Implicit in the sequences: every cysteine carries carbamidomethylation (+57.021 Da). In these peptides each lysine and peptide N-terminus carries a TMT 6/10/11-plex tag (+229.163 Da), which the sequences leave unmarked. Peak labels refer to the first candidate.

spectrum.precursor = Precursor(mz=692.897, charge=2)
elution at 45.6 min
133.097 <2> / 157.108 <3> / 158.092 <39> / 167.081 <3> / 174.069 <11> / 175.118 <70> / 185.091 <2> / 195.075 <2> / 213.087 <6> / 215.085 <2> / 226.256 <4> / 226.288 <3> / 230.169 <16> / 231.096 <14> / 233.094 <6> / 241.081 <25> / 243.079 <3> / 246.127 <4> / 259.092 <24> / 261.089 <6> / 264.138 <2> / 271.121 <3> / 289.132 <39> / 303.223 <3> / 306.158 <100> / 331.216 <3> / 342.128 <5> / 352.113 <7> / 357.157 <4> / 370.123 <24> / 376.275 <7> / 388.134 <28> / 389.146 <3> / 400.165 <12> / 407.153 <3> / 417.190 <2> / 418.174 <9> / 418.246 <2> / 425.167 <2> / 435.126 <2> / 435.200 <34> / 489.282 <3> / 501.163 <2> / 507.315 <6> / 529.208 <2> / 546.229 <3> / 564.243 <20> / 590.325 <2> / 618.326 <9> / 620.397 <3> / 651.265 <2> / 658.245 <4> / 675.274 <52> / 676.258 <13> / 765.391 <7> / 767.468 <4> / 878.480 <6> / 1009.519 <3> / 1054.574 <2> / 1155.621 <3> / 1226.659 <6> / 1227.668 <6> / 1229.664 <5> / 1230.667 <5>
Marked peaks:
cleaved tag 230.169
b4 618.326
y1 376.275
b5 765.391
b6 878.480
y2 507.315
y4 767.468
y3 620.397
b1 331.216
b3 489.282
a1 303.223
b7 1009.519
b2 418.246
y7 1054.574
Proposed peptide: TSAEFLMK, probability 0.90
Mods: only the fixed ones
Formula: C57[13C]8H107N11[15N]2O17S
Bonds covered: 7 of 7
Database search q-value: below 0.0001
Species: Homo sapiens

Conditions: The sample analysed here came from Homo sapiens. Recorded for this sample: strain: SaOS-2; material: osteosarcoma cells; tmt mix: MST4 overexpression and empty vector control, three replicates each. enzyme=trypsin. The instrument in this experiment was Orbitrap Fusion; ions were fragmented by HCD.